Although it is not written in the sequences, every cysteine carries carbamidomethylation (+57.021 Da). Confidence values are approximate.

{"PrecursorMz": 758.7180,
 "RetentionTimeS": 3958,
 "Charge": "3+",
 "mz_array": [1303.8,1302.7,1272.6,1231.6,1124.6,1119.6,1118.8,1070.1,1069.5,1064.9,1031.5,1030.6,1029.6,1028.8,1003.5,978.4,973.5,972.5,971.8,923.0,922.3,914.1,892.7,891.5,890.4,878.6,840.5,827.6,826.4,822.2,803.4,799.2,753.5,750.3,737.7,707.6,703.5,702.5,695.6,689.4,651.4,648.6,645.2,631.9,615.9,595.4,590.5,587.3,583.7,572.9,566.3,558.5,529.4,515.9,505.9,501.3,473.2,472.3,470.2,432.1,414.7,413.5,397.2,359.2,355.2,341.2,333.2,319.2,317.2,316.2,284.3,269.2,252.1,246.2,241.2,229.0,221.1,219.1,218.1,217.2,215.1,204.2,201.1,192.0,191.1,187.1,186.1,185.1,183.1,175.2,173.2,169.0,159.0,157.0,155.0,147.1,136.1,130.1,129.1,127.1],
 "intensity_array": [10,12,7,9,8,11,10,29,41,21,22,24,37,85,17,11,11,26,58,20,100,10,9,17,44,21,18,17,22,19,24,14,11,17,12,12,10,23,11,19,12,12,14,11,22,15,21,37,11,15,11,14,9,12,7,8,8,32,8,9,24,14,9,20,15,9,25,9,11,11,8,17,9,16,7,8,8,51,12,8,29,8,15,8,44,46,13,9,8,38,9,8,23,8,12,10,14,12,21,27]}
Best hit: M[Oxidation]ANVSLRPAAEDLSTDDLIAR (almost certain)
Monoisotopic mass: 2273.1322 Da
Matched intensity: 39%
Bonds covered: 15 of 20
Protein match: Modulator of DNA gyrase (MSMEG_4464, A0R0P9)
Residues: 377-397
Protein's organism: Mycolicibacterium smegmatis
Stretches of unproven order: M1-A2, R7-P8, A9-D12
Assignments: 175.2 y1 | 191.1 a2 | 219.1 b2 | 246.2 y2 | 333.2 b3 | 341.2 y3-H2O | 359.2 y3 | 432.1 b4 | 472.3 y4 | 473.2 y4 iso1 | 587.3 y5 | 695.6 y13++ | 702.5 y6 | 703.5 y6 iso1 | 803.4 y7 | 822.2 y15++ | 878.6 y16++ | 890.4 y8 | 891.5 y8 iso1 | 922.3 y17++ | 971.8 y18++ | 1003.5 y9 | 1028.8 y19++

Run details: Species of origin: Mycolicibacterium smegmatis. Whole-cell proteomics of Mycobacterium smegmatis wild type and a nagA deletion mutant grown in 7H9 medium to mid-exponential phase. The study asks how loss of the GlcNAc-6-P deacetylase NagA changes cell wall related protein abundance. Conditions of this sample: material: whole cells; medium: Middlebrook 7H9; time: mid-exponential phase (OD600 0.8); genotype: nagA deletion mutant. Digest: trypsin. Spectrometer: Orbitrap Fusion. Low-resolution MS/MS; allow 0.5 m/z on fragment masses.